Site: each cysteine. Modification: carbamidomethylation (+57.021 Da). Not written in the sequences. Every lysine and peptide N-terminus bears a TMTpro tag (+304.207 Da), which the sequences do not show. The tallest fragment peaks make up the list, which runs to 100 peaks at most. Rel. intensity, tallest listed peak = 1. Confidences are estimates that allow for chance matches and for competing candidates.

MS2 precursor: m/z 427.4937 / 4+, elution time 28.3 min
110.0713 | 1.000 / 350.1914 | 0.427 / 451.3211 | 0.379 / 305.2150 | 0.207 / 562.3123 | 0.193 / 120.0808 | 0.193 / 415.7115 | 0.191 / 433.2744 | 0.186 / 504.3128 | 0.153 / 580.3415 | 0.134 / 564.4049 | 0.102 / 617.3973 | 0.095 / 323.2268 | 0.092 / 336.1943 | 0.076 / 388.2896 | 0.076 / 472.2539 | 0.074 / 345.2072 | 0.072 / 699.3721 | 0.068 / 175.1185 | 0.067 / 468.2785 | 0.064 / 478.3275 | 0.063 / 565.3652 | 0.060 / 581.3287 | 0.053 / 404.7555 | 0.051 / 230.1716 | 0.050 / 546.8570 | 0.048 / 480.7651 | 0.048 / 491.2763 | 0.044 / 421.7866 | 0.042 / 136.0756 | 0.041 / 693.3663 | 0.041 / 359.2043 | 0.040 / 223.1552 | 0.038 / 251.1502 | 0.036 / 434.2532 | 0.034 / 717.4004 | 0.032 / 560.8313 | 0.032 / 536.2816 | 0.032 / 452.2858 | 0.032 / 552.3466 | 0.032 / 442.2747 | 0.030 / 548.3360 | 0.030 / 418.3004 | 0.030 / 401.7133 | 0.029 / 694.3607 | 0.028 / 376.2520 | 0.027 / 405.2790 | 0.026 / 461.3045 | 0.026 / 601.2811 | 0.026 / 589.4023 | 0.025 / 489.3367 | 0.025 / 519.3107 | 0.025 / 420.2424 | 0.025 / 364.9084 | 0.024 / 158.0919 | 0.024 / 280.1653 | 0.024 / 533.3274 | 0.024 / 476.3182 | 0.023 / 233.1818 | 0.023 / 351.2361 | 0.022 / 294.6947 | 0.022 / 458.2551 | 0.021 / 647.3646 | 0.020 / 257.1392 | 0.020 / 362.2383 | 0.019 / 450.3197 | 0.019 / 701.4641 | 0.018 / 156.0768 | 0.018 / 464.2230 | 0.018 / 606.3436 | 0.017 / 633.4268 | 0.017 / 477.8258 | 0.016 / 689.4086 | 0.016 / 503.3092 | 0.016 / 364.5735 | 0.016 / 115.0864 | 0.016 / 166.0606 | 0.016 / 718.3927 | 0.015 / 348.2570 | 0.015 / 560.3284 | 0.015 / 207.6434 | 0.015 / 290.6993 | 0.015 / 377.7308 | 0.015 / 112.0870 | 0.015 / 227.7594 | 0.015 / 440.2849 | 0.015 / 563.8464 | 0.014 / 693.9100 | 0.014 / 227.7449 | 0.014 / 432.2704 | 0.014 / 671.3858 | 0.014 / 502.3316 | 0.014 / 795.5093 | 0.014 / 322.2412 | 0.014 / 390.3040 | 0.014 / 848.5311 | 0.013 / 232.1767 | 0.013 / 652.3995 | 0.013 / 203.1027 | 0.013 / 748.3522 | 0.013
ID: DAAHMLQANK
Probability correct: 99%
Other contenders: none
Modified residues: only the fixed ones | Precursor error: +1.5 ppm | Share of listed intensity explained: 47% | Backbone bonds with an ion: 9 of 9 | Source protein: Sperm-associated antigen 7 (SPAG7, O75391) | Taxon: Homo sapiens | Precursor neutral mass: 1705.946 Da | Order taken from the database: none
Identified fragments:
110.0713: Imm-H
350.1914: b(4)++
451.3211: y(1)
305.2150: tag ion
562.3123: b(3)
415.7115: b(5)++
472.2539: b(6)++
699.3721: b(4)
565.3652: y(2)
491.2763: b(2)
536.2816: b(7)++
548.3360: y(2)-NH3
420.2424: b(1)

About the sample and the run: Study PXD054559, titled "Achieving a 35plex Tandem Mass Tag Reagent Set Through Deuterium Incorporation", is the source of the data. Taxon: Homo sapiens. Sample conditions: material: cells. Proteolysis was carried out with trypsin. Fragmentation mode: HCD.